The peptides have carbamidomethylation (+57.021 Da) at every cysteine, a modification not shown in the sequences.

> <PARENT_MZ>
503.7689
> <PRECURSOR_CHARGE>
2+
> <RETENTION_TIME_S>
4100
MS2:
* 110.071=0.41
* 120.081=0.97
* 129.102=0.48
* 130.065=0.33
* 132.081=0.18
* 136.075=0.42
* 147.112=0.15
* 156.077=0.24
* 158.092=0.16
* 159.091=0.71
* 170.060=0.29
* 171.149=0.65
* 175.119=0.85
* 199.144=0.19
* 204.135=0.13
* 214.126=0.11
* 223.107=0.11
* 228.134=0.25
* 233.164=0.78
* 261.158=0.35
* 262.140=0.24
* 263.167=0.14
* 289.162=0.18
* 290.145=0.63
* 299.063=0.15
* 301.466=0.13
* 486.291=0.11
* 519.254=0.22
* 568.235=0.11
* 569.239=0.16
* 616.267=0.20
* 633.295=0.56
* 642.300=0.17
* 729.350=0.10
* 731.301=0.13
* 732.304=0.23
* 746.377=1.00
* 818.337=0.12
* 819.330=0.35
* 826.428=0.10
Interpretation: FLINTENR
How sure: almost certain
Modifications: none
Chemical formula: C44H71N13O14
Calculated mass: 1005.5243 Da
Mass error: -1.1 ppm
Intensity explained: 44%
Cleavages seen: 5 of 7
Peak identities: [(120.081, "imm. F"), (158.092, "y(1)-NH3"), (175.119, "y(1)"), (228.134, "internal IN"), (233.164, "a(2)"), (261.158, "b(2)"), (289.162, "y(2)"), (519.254, "y(4)"), (616.267, "y(5)-NH3"), (633.295, "y(5)"), (729.350, "y(6)-NH3"), (746.377, "y(6)")]

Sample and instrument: The sample was obtained from Sus scrofa domesticus. For digestion, trypsin was used. Instrument: Q Exactive HF, HCD.